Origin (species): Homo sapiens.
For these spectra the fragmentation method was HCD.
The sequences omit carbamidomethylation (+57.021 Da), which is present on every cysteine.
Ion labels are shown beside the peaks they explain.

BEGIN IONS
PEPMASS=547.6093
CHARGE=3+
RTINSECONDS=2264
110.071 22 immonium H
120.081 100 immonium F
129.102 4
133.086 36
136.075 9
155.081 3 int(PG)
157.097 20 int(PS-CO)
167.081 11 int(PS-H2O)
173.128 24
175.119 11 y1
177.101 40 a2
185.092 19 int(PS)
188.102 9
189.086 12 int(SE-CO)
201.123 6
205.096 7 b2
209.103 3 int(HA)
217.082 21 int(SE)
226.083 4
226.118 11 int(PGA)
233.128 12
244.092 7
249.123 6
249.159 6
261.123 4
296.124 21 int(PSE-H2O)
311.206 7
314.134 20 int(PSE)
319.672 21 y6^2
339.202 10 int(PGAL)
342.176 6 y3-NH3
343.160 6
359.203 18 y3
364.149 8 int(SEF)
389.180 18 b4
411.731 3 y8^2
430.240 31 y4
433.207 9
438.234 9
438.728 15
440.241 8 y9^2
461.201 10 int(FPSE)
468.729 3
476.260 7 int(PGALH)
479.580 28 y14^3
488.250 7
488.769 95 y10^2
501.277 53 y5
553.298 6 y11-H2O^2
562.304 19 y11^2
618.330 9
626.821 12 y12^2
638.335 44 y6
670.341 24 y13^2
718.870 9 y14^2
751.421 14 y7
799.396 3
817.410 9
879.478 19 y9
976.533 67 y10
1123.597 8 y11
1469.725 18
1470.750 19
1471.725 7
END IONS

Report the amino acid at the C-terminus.
That is arginine (R).

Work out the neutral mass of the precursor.
1639.806 Da. Working: subtract the proton mass 1.00728 from the m/z, then multiply by 3.

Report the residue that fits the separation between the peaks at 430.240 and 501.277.
The match is alanine (A): gap 71.037, residue mass 71.037.

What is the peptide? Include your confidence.
GFPSEFPGALHAAPSR
Match confidence: 99%